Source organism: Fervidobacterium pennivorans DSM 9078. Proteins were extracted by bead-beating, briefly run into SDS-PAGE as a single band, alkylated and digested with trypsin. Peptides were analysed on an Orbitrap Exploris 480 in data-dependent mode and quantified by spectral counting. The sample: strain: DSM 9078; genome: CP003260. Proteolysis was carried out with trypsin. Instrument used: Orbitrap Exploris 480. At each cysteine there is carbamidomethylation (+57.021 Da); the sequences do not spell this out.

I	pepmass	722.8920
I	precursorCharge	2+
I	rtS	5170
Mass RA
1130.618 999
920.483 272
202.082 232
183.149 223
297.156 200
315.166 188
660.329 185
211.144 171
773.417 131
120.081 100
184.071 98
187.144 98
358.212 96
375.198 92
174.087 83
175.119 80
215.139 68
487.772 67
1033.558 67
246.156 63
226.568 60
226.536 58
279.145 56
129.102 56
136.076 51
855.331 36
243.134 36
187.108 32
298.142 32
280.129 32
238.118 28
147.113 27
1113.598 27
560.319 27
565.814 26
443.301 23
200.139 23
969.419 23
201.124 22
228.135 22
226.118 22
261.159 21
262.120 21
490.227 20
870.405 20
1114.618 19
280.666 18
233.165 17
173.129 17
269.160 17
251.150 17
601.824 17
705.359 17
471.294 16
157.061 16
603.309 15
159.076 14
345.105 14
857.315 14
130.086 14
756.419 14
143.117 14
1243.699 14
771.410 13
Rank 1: NSIPIFIGIDEAR, probability 99%
Monoisotopic mass: 1443.7722 Da
Error: -1.9 ppm
Explained intensity: 76%
Bond coverage: 11 of 12
From protein: 3-hydroxyacyl-[acyl-carrier-protein] dehydratase (Ferpe_0890, H9UBV9)
Protein positions: 92-104
Stretches of unproven order: N1-S2
Fragment annotation: 120.081 immonium F, 173.129 int SI-28, 174.087 a2, 175.119 y1, 183.149 int IP-28, 184.071 b2-18, 201.124 int SI, 202.082 b2, 211.144 int IP, 233.165 int IF-28, 246.156 y2, 261.159 int IF, 297.156 b3-18, 298.142 b3-17, 315.166 b3, 358.212 int PIF, 375.198 y3, 471.294 int IPIF, 490.227 y4, 565.814 y10^2, 603.309 y5, 660.329 y6, 773.417 y7, 920.483 y8, 1033.558 y9, 1113.598 y10-17, 1130.618 y10, 1243.699 y11